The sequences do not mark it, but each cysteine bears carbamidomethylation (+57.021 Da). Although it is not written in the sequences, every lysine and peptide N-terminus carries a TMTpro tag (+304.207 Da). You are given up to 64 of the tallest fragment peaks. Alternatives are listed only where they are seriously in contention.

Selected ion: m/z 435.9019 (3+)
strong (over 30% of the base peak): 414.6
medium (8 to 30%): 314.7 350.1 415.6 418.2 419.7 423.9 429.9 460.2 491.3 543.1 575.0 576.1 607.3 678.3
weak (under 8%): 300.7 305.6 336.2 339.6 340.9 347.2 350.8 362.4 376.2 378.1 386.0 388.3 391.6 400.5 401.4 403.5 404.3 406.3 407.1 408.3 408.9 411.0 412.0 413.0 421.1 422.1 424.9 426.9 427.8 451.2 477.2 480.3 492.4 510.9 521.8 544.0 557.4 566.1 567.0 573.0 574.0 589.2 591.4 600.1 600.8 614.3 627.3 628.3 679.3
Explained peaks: {"347.2": "y3", "460.2": "y4", "607.3": "y5", "678.3": "y6", "491.3": "b2", "628.3": "b3", "314.7": "b3++", "350.1": "b4++", "423.9": "b5++", "414.6": "b5-H2O++", "429.9": "precursor-H2O+++", "492.4": "b2 M+1", "679.3": "y6 M+1"}
Call: GEHAM[Oxidation]ITAR
P(correct): 99%
Mods: oxidation on M5 | Molecular formula: C48[13C]7H93N15[15N]2O17S | Calculated mass: 1304.6832 Da | Precursor error: +0.5 ppm | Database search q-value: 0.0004 | Order not shown by the fragments: G1-E2, T7-R9

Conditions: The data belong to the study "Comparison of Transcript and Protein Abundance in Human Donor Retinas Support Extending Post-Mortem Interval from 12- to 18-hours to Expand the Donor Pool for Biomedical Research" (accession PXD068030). Sample source (organism): Homo sapiens. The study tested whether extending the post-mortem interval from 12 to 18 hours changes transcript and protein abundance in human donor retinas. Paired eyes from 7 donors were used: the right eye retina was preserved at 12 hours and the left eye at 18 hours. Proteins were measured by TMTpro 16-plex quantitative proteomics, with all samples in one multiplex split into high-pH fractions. Conditions of this sample: material: retina (macular punch inferior to fovea); mixed in multiplex: post-mortem interval 12 h and 18 h, 7 donors; fraction: high pH fraction 20% acetonitrile. The peptides come from proteins digested with trypsin. Spectra were acquired by CID fragmentation; the instrument was Orbitrap Eclipse. The fragment scans are low resolution (about ±0.5 m/z).